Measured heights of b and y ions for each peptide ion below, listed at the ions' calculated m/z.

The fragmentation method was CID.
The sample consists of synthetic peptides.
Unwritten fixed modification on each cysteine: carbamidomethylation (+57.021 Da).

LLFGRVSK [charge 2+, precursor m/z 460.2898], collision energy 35
* 806.488|5 y7
* 773.467|9 b7
* 693.404|100 y6
* 686.435|3 b6
* 587.366|2 b5
* 546.336|17 y5
* 489.314|1 y4
* 403.748|21 y7++
* 387.237|1 b7++
* 374.244|1 b3
* 347.206|36 y6++
* 343.721|1 b6++
* 333.213|1 y3
* 294.187|5 b5++
* 245.161|1 y4++
* 234.145|2 y2
* 227.175|19 b2
* 147.113|4 y1

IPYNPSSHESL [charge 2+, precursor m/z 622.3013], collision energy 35
* 1130.511|7 y10
* 1112.501|2 b10
* 1033.458|15 y9
* 1025.469|5 b9
* 896.426|14 b8
* 870.395|15 y8
* 759.367|3 b7
* 756.352|41 y7
* 672.335|2 b6
* 659.299|2 y6
* 585.303|1 b5
* 572.267|4 y5
* 565.759|100 y10++
* 556.754|85 b10++
* 517.233|4 y9++
* 513.238|80 b9++
* 488.250|14 b4
* 485.235|5 y4
* 448.717|11 b8++
* 435.701|1 y8++
* 378.680|2 y7++
* 374.207|5 b3
* 348.177|2 y3
* 330.153|3 y6++
* 219.134|2 y2
* 211.144|4 b2

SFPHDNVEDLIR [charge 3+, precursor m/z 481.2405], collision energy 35
* 1267.595|1 b11
* 1154.511|1 b10
* 1041.427|1 b9
* 973.495|1 y8
* 926.400|1 b8
* 858.468|1 y7
* 797.358|2 b7
* 744.425|1 y6
* 698.289|1 b6
* 677.841|1 y11++
* 645.357|10 y5
* 634.301|1 b11++
* 604.307|100 y10++
* 584.246|1 b5
* 577.759|1 b10++
* 555.781|1 y9++
* 521.217|1 b9++
* 516.314|11 y4
* 487.251|1 y8++
* 463.704|8 b8++
* 429.738|1 y7++
* 401.287|2 y3
* 399.182|4 b7++
* 372.716|1 y6++
* 349.648|1 b6++
* 332.160|1 b3
* 323.182|1 y5++
* 292.627|1 b5++
* 288.203|2 y2
* 258.661|1 y4++
* 235.113|7 b4++
* 235.108|7 b2
* 201.147|1 y3++
* 175.119|1 y1

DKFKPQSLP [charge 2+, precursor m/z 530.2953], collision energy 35
* 944.556|42 y8
* 944.520|42 b8
* 831.436|4 b7
* 816.461|21 y7
* 744.404|4 b6
* 669.393|9 y6
* 616.345|1 b5
* 541.298|7 y5
* 519.293|11 b4
* 472.782|100 y8++
* 472.764|100 b8++
* 444.245|1 y4
* 416.222|2 b7++
* 391.198|8 b3
* 335.200|1 y6++
* 316.187|1 y3
* 308.676|1 b5++
* 260.150|1 b4++
* 244.129|7 b2
* 229.155|3 y2

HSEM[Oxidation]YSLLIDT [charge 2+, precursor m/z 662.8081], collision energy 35
* 1205.551|2 b10
* 1187.550|1 y10
* 1100.518|1 y9
* 1090.524|35 b9
* 977.440|48 b8
* 971.475|1 y8
* 864.356|26 b7
* 824.440|1 y7
* 751.272|4 b6
* 664.240|1 b5
* 661.377|1 y6
* 603.279|9 b10++
* 574.345|3 y5
* 545.766|100 b9++
* 501.176|1 b4
* 489.223|56 b8++
* 461.261|8 y4
* 432.681|6 b7++
* 376.139|1 b6++
* 354.141|1 b3
* 348.177|6 y3
* 332.623|1 b5++
* 235.092|8 y2
* 225.098|1 b2